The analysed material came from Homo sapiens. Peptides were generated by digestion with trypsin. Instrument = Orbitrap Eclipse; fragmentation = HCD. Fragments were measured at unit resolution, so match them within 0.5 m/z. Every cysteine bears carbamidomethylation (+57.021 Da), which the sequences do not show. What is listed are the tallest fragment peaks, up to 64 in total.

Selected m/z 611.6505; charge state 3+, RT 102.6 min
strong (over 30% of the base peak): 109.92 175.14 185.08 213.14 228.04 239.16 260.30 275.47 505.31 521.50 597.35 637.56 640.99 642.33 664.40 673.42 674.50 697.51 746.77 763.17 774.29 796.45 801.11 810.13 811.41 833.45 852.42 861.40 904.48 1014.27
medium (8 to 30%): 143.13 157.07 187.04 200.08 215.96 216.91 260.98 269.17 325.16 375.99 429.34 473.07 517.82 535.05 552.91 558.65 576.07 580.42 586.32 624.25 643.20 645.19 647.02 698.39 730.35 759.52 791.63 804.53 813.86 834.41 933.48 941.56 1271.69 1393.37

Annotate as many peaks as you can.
{"325.16": "y5++", "796.45": "y6+ +F", "933.48": "y7+ +H", "597.35": "y9++ +PY", "640.99": "y10++ +S", "697.51": "y11++ +I", "746.77": "y12++ +V", "228.04": "b2+ +LN", "200.08": "a2+", "109.92": "immonium H"}

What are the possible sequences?
LNIVISPYHFDNSWK (confidence 98%)